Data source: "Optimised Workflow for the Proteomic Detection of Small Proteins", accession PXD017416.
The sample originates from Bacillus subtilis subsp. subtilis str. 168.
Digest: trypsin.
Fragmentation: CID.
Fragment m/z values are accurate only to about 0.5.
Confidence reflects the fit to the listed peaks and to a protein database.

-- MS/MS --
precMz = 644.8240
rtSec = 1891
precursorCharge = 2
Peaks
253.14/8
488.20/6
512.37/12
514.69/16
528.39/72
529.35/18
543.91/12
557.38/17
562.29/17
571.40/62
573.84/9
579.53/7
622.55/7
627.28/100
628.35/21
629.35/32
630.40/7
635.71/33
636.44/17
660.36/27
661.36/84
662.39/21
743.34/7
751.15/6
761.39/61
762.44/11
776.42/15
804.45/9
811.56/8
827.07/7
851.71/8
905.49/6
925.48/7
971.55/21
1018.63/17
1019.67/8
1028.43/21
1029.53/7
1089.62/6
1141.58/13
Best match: AAMKEETPLGLE [99%]
PTMs: none
Chemical formula: C55H93N13O20S
Monoisotopic mass: 1287.6381 Da
Explained intensity: 48%
Cleavages seen: 6 of 11
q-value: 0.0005
Measured neutral mass: 1287.633 Da
Annotated peaks: y5 (528.39); y5 13C (529.35); b11²⁺ (571.40); y10²⁺ (573.84); y6 (629.35); y6 13C (630.40); parent-H2O²⁺ (635.71); b6 (660.36); b7-H2O (743.34); b7 (761.39); b7 13C (762.44); b9 (971.55); b10 (1028.43); b10 13C (1029.53); b11 (1141.58)